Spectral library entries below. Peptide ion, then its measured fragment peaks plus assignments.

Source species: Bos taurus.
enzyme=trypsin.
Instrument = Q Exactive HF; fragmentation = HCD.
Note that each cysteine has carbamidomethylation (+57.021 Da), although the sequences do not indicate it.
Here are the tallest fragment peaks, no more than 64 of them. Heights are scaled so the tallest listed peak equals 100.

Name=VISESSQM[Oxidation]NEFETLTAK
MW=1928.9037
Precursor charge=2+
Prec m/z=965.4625
Peak m/z  INTENSITY  Ion
1718.716  19
1501.680  28  y_13
1414.626  18
1398.620  11
1327.636  13  y_11
1199.552  29  y_10
1053.513  14
1052.525  38  y_9
947.449  12
938.493  19  y_8
809.437  19  y_7
797.371  11
795.382  21
751.345  12  y_13²⁺
662.369  18  y_6
533.326  27  y_5
411.220  12  b_4-H2O
405.302  12
364.549  11
319.198  53  y_3
304.114  16  internal-SES
303.986  25
218.150  25  y_2
217.019  100
213.159  28  b_2
185.165  41  a_2
178.932  8
158.236  8
151.438  8
150.224  8
147.113  10  y_1
141.095  8
END
Estimated confidence: 99%

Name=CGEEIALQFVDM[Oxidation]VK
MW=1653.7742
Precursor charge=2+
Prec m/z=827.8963
Peak m/z  INTENSITY  Ion
1500.543  15
1398.343  13
1179.636  27  y_10
1165.551  19
1125.079  19
1066.562  100  y_9
1002.555  31
995.523  55  y_8
931.511  16
882.442  39  y_7
874.444  24
865.422  35  y_7-NH3
818.423  19
810.382  15
803.405  13
793.606  15
754.378  42  y_6
690.651  20
690.528  21
690.376  23
660.263  24  b_6
642.260  14  b_6-H2O
604.337  19
591.273  15
589.228  26  b_5
561.233  27  a_5
544.208  15
508.244  41  y_4
476.147  62  b_4
458.133  18  b_4-H2O
425.188  12
393.216  28  y_3
347.101  71  b_3
304.014  22
303.970  50
272.172  22
235.108  23
218.060  36  b_2
216.099  13
215.140  14
207.113  39
201.035  13
179.439  12
175.118  21
147.113  16  y_1
END
Estimated confidence: 99%

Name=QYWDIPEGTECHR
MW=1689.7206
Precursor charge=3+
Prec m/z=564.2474
Peak m/z  INTENSITY  Ion
1030.502  11
985.418  51  y_8
983.448  12
958.475  10
888.362  31  y_7
857.438  19
829.375  11
822.436  33
800.396  57
778.424  13
759.325  62  y_6
756.392  10
738.337  12
721.881  23
709.352  33
689.303  9
688.310  33  b_5-H2O
687.360  15
663.338  33
660.338  33
646.348  13
635.386  8
601.244  10  y_4
596.267  35
578.256  9  internal-YWDI
576.216  15
575.226  42  b_4-H2O
556.279  23
549.753  16  y_9²⁺
547.270  30
534.293  10
500.757  13
493.210  100  y_8²⁺
484.207  10  y_8-H2O²⁺
475.201  10
472.205  13  y_3
467.221  12
461.180  12  b_3-NH3
450.234  24
421.212  14
400.701  40
380.164  9  y_6²⁺
312.152  16
308.127  31
304.010  13
303.975  19
302.113  30
284.160  9
274.119  11  b_2-H2O
264.135  20  a_2
251.151  36
247.108  27
227.103  9
226.118  16
223.155  21
216.295  94
215.139  15
213.087  30
201.122  31
199.107  20
175.119  15  y_1
173.128  12
159.091  38  immonium W
147.113  33
END
Estimated confidence: 99%

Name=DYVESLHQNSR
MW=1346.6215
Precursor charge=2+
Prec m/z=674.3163
Peak m/z  INTENSITY  Ion
1183.551  8
1160.550  15
1105.545  30
1104.543  22
1087.534  10
1069.542  9  y_9
1000.506  54
976.499  16
975.495  14
970.479  32  y_8
941.429  9
940.413  8
899.459  20
847.457  14
845.455  9
841.432  26  y_7
786.371  47
717.414  10
716.416  8
699.360  11
665.804  35  parent-NH3²⁺
665.314  53  parent-H2O²⁺
664.844  100
656.334  19
641.315  25  y_5
616.808  10  y_10²⁺
612.308  13
611.969  10
598.292  10
581.276  11
563.774  8
535.273  12  y_9²⁺
504.252  9  y_4
491.755  13
485.736  10  y_8²⁺
461.301  9
461.233  8
459.295  10
448.167  11
388.259  11
357.157  16
347.116  26
332.192  9
319.122  20
303.991  18
302.095  9
279.098  32  b_2
275.173  14
261.155  9
259.092  16
258.146  16
251.103  25  a_2
242.150  16
241.082  10
225.123  10
224.141  9
216.111  9
216.085  62
214.156  21
204.115  11
197.129  26
159.092  57
159.078  8
147.113  22
END
Estimated confidence: 99%